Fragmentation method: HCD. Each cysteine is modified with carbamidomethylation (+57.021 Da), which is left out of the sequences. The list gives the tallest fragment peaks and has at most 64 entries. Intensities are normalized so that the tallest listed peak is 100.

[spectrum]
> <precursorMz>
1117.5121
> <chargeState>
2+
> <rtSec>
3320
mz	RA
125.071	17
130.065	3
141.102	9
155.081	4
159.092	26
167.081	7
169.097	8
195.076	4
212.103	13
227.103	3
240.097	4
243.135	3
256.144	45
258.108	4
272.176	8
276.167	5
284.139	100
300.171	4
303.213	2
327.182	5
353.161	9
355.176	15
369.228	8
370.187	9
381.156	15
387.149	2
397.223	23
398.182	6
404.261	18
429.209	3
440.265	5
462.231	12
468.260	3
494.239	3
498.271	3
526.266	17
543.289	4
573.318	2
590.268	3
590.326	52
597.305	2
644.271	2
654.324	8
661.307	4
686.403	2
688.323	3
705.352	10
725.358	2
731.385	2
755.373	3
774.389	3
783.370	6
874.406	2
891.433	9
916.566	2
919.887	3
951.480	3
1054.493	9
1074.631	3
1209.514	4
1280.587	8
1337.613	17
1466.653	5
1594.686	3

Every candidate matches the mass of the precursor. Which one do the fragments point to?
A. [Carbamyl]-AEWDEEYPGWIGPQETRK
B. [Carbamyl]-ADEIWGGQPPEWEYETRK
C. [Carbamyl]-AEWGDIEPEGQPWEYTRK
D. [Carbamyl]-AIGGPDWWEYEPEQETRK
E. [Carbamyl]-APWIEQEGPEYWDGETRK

Best fit: E
Count of matched b and y ions: 2 for A, 2 for B, 3 for C, 2 for D and 11 for E.

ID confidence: almost certain
Ion assignments: imm. W (159.092) | b2 (212.103) | y2 (303.213) | a3 (370.187) | internal-EQE (387.149) | internal-PWI (397.223) | b3 (398.182) | y3 (404.261) | internal-PWIE (526.266) | y5 (590.326) | internal-PWIEQ (654.324) | y6-NH3 (688.323) | y6 (705.352) | internal-PWIEQE (783.370) | y7-NH3 (874.406) | y7 (891.433) | y8 (1054.493) | y10 (1280.587) | y11 (1337.613) | y12 (1466.653)